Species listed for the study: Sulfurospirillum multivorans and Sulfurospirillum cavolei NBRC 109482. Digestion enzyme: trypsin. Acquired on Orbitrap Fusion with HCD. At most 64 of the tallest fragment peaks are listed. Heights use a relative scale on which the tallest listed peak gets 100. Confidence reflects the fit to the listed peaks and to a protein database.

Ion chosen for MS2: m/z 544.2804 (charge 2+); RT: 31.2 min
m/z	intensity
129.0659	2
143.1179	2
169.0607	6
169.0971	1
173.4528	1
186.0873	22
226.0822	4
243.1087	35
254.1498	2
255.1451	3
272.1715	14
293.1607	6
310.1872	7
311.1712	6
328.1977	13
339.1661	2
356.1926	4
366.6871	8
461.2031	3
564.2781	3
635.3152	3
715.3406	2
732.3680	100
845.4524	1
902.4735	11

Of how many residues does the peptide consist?
10 residues long.

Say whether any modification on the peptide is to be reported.
Negative.

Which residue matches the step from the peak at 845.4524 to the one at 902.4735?
Difference 57.0211, in line with glycine (G) (residue mass 57.0215).

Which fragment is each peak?
272.1715 y2 +PR
564.2781 y4 +YE
635.3152 y5 +A
732.3680 y6 +P
366.6871 y6²⁺
845.4524 y7 +I
902.4735 y8 +G
186.0873 b2 +GQ
243.1087 b3 +G
356.1926 b4 +I
255.1451 y2-NH3
715.3406 y6-NH3
169.0607 b2-NH3
226.0822 b3-NH3
339.1661 b4-NH3
328.1977 a4
169.0971 int PA
461.2031 int PAYE

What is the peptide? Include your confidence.
GQGIPAYEPR
Probability correct: 99%

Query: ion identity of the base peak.
m/z 732.3680 represents y6, namely the last 6 residues (PAYEPR), charge 1+.

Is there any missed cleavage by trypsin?
There are none.

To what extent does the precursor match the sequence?
Calculated m/z: 544.2802; error: +0.4 ppm.

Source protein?
Aldehyde ferredoxin oxidoreductase (CFH80_07200, A0A2D3W3Q9, Sulfurospirillum cavolei), residues 276 to 285 (not unique: other genes encoding it, 1).